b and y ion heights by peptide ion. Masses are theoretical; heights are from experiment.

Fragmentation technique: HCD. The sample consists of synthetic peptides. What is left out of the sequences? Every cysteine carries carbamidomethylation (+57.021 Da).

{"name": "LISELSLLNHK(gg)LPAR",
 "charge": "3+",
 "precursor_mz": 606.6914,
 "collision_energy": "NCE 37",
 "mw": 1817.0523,
 "x": [175.119, 227.175, 314.207, 343.209, 418.248, 443.250, 456.293, 475.270, 531.812, 588.354, 631.870, 688.412, 698.431, 752.933, 796.449, 835.490, 949.533, 1062.617, 1175.701, 1262.733, 1375.817],
 "abundance": [400, 340, 130, 860, 210, 80, 560, 170, 180, 130, 320, 270, 560, 80, 690, 660, 1000, 740, 200, 360, 90],
 "ann": ["y1", "b2", "b3", "y3", "y6(2+)", "b4", "y4", "y7(2+)", "y8(2+)", "y9(2+)", "y10(2+)", "y11(2+)", "y5", "y12(2+)", "y13(2+)", "y6", "y7", "y8", "y9", "y10", "y11"]}

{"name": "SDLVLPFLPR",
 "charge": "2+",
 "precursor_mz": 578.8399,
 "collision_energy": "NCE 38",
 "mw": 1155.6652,
 "x": [175.119, 203.066, 272.172, 315.192, 316.150, 385.256, 415.219, 532.324, 629.377, 742.461, 841.529, 954.614],
 "abundance": [30, 120, 110, 100, 640, 40, 120, 60, 1000, 430, 170, 30],
 "ann": ["y1", "b2", "y2", "y5(2+)", "b3", "y3", "b4", "y4", "y5", "y6", "y7", "y8"]}

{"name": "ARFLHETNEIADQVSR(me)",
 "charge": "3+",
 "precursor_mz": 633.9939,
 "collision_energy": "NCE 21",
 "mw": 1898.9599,
 "x": [189.135, 276.167, 313.182, 375.235, 377.703, 428.227, 485.249, 488.298, 503.294, 523.267, 549.770, 606.312, 618.321, 625.357, 638.312, 641.831, 689.358, 699.344, 706.842, 754.399, 763.373, 802.442, 812.908, 855.447, 856.424, 931.484, 1045.527, 1146.575],
 "abundance": [30, 40, 20, 60, 160, 190, 110, 20, 110, 20, 910, 1000, 290, 110, 40, 540, 760, 230, 60, 30, 80, 260, 160, 30, 30, 80, 90, 30],
 "ann": ["y1", "y2", "b5(2+)", "y3", "b6(2+)", "b7(2+)", "b8(2+)", "b4", "y4", "y9(2+)", "b9(2+)", "b10(2+)", "y5", "b5", "y11(2+)", "b11(2+)", "y6", "b12(2+)", "y12(2+)", "b6", "b13(2+)", "y7", "b14(2+)", "b7", "b15(2+)", "y8", "y9", "y10"]}

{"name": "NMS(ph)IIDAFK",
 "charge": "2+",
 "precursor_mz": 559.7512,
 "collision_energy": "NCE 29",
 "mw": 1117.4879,
 "x": [147.113, 246.091, 294.181, 365.218, 413.089, 480.245, 593.329, 706.413, 873.412],
 "abundance": [400, 380, 290, 480, 180, 650, 1000, 710, 960],
 "ann": ["y1", "b2", "y2", "y3", "b3", "y4", "y5", "y6", "y7"]}

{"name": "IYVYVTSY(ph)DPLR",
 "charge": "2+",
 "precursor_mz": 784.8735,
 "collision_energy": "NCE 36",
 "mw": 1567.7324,
 "x": [175.119, 277.155, 376.223, 385.256, 500.283, 539.286, 743.312, 830.344, 931.392, 1030.460, 1193.524, 1292.592],
 "abundance": [230, 800, 260, 1000, 20, 20, 70, 220, 700, 360, 410, 150],
 "ann": ["y1", "b2", "b3", "y3", "y4", "b4", "y5", "y6", "y7", "y8", "y9", "y10"]}

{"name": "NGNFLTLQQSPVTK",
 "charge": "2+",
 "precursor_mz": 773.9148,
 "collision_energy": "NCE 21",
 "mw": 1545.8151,
 "x": [147.113, 172.072, 248.160, 286.115, 347.229, 433.183, 444.282, 531.314, 546.267, 557.827, 647.315, 659.372, 688.383, 716.893, 760.399, 787.431, 888.457, 900.515, 1001.563, 1016.516, 1103.548, 1114.647, 1261.715, 1299.669, 1375.758, 1400.717],
 "abundance": [130, 90, 230, 290, 20, 520, 650, 470, 310, 20, 140, 380, 80, 60, 120, 660, 90, 470, 1000, 130, 180, 540, 240, 70, 10, 50],
 "ann": ["y1", "b2", "y2", "b3", "y3", "b4", "y4", "y5", "b5", "y10(2+)", "b6", "y6", "y12(2+)", "y13(2+)", "b7", "y7", "b8", "y8", "y9", "b9", "b10", "y10", "y11", "b12", "y12", "b13"]}

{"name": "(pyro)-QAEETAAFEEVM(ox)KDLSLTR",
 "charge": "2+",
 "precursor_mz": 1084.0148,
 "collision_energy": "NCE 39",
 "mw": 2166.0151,
 "x": [175.119, 183.076, 276.167, 312.119, 389.251, 441.162, 476.283, 542.209, 589.367, 604.321, 613.246, 684.284, 704.394, 742.377, 832.489, 979.524, 1078.593, 1207.635, 1336.678, 1483.746, 1554.783, 1625.820],
 "abundance": [290, 260, 110, 660, 110, 290, 220, 450, 1000, 10, 260, 180, 320, 20, 270, 100, 60, 70, 80, 60, 60, 20],
 "ann": ["y1", "b2", "y2", "b3", "y3", "b4", "y4", "b5", "y5", "y10(2+)", "b6", "b7", "y6", "y12(2+)", "y7", "y8", "y9", "y10", "y11", "y12", "y13", "y14"]}

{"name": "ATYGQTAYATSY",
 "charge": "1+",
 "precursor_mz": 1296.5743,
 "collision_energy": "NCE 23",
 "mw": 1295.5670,
 "x": [336.155, 370.161, 441.198, 521.235, 604.261, 622.283, 675.298, 693.320, 776.346, 856.384, 904.405, 927.421, 961.426, 1028.468, 1124.490],
 "abundance": [40, 30, 30, 230, 320, 300, 750, 680, 230, 980, 70, 1000, 140, 690, 160],
 "ann": ["b3", "y3", "y4", "b5", "y5", "b6", "y6", "b7", "y7", "b8", "y8", "b9", "y9", "b10", "y10"]}

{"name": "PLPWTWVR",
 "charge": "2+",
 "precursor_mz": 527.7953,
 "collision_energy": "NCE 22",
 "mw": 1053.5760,
 "x": [211.144, 422.727, 479.269, 561.314, 747.394, 844.446, 957.531],
 "abundance": [350, 1000, 60, 30, 30, 800, 10],
 "ann": ["b2", "y6(2+)", "y7(2+)", "y4", "y5", "y6", "y7"]}